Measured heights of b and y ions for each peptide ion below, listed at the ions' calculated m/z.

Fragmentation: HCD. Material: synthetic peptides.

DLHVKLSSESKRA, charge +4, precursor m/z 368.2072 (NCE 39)
231.145 29 <y4++>
236.146 2 <b6+++>
246.156 32 <y2>
295.666 3 <y5++>
339.182 25 <y6++>
366.177 56 <b3>
374.251 37 <y3>
382.698 24 <y7++>
414.570 8 <y11+++>
439.241 4 <y8++>
461.283 100 <y4>
465.246 10 <b4>
503.288 10 <y9++>
590.326 43 <y5>
593.341 2 <b5>
677.358 38 <y6>
764.390 50 <y7>
877.474 16 <y8>
1005.569 3 <y9>

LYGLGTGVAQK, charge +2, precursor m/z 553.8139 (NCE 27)
147.113 3 <y1>
275.171 3 <y2>
277.155 26 <b2>
334.176 26 <b3>
346.208 7 <y3>
445.277 1 <y4>
447.260 3 <b4>
497.272 9 <y10++>
502.298 6 <y5>
603.346 7 <y6>
660.367 47 <y7>
773.452 10 <y8>
830.473 100 <y9>
993.536 14 <y10>

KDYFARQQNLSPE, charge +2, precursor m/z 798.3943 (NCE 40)
148.060 4 <y1>
244.129 8 <b2>
245.113 100 <y2>
332.145 8 <y3>
391.203 1 <b6++>
407.193 3 <b3>
519.262 2 <b8++>
554.261 3 <b4>
576.283 5 <b9++>
625.298 2 <b5>
781.399 5 <b6>
909.458 6 <b7>
1037.516 2 <b8>
1042.528 2 <y9>
1151.559 7 <b9>
1189.596 2 <y10>
1352.659 2 <y11>

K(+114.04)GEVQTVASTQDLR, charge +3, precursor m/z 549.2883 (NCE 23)
175.119 3 <y1>
288.203 9 <y2>
316.672 3 <y5++>
328.672 7 <b5++>
360.188 6 <y6++>
379.196 14 <b6++>
395.706 4 <y7++>
403.230 6 <y3>
428.730 15 <b7++>
445.241 3 <y8++>
464.248 12 <b8++>
507.764 3 <b9++>
528.278 8 <b4>
531.289 16 <y4>
632.336 14 <y5>
656.336 12 <b5>
719.368 54 <y6>
757.384 39 <b6>
790.405 100 <y7>
856.452 14 <b7>
889.474 8 <y8>
927.489 6 <b8>
990.521 8 <y9>

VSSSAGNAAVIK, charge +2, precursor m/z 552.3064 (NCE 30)
147.113 30 <y1>
187.108 51 <b2>
260.197 19 <y2>
359.265 8 <y3>
415.740 3 <y9++>
430.302 10 <y4>
432.209 2 <b5>
459.256 15 <y10++>
501.340 8 <y5>
502.772 3 <y11++>
615.382 14 <y6>
672.404 100 <y7>
743.441 55 <y8>
830.473 45 <y9>
844.416 3 <b10>
917.505 79 <y10>
1004.537 52 <y11>

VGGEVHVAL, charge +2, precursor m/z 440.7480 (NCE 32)
132.102 10 <y1>
157.097 25 <b2>
203.139 6 <y2>
214.119 4 <b3>
290.148 7 <b6++>
339.682 2 <b7++>
343.161 6 <b4>
439.266 26 <y4>
442.230 2 <b5>
538.335 8 <y5>
579.289 100 <b6>
667.377 2 <y6>
678.357 4 <b7>
724.399 9 <y7>
749.394 2 <b8>
781.420 43 <y8>

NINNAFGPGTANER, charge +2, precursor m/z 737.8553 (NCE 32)
175.119 9 <y1>
228.134 30 <b2>
304.162 3 <y2>
342.177 11 <b3>
372.685 4 <y7++>
401.196 3 <y8++>
418.204 5 <y3>
456.220 7 <b4>
474.730 1 <y9++>
489.242 10 <y4>
527.257 24 <b5>
590.289 5 <y5>
647.311 5 <y6>
674.326 2 <b6>
744.363 50 <y7>
801.385 100 <y8>
948.453 71 <y9>
1019.490 23 <y10>
1133.533 16 <y11>
1247.576 25 <y12>

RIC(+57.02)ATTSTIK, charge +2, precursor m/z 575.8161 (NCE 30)
147.113 78 <y1>
260.197 27 <y2>
301.658 2 <b5++>
361.245 10 <y3>
430.223 2 <b3>
448.277 5 <y4>
602.308 9 <b5>
703.356 22 <b6>
790.388 23 <b7>
881.440 3 <y8>
891.435 100 <b8>
994.524 2 <y9>
1004.519 72 <b9>

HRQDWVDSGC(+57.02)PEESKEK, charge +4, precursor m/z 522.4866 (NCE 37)
147.113 41 <y1>
269.130 68 <b4++>
276.155 19 <y2>
294.167 9 <b2>
362.170 51 <b5++>
404.250 14 <y3>
411.704 27 <b6++>
423.714 34 <y7++>
469.217 100 <b7++>
491.282 30 <y4>
503.729 19 <y8++>
512.733 37 <b8++>
532.240 42 <y9++>
537.253 54 <b4>
541.244 42 <b9++>
575.756 13 <y10++>
620.325 41 <y5>
621.259 18 <b10++>
633.269 8 <y11++>
723.332 34 <b5>
749.368 26 <y6>
822.401 27 <b6>
846.420 65 <y7>
937.427 9 <b7>
1081.481 17 <b9>

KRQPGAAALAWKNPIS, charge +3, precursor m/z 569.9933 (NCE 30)
106.050 30 <y1>
219.134 6 <y2>
316.187 48 <y3>
319.690 21 <b6++>
355.209 58 <b7++>
390.727 100 <b8++>
430.230 21 <y4>
447.269 94 <b9++>
482.788 58 <b10++>
558.325 21 <y5>
575.828 30 <b11++>
638.373 15 <b6>
639.875 42 <b12++>
696.897 94 <b13++>
709.410 24 <b7>
744.404 39 <y6>
745.423 21 <b14++>
780.448 36 <b8>
801.965 9 <b15++>
815.441 30 <y7>
893.532 12 <b9>
928.525 9 <y8>
964.569 9 <b10>
999.562 6 <y9>
1150.648 6 <b11>

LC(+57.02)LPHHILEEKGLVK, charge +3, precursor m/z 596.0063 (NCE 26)
147.113 7 <y1>
246.181 2 <y2>
274.122 52 <b2>
379.692 7 <b6++>
387.206 14 <b3>
416.287 5 <y4>
436.234 7 <b7++>
458.279 2 <y8++>
514.821 2 <y9++>
544.382 2 <y5>
557.297 2 <b9++>
583.351 7 <y10++>
621.318 2 <b5>
651.880 26 <y11++>
673.424 2 <y6>
700.406 100 <y12++>
756.948 76 <y13++>
758.377 7 <b6>
770.919 2 <b13++>
802.467 10 <y7>
820.453 7 <b14++>
836.964 40 <y14++>
915.551 14 <y8>
1028.635 7 <y9>
1165.694 5 <y10>

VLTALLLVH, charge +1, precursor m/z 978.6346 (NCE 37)
156.077 100 <y1>
213.160 29 <b2>
255.145 24 <y2>
314.207 17 <b3>
368.229 9 <y3>
385.245 34 <b4>
498.329 45 <b5>
611.413 14 <b6>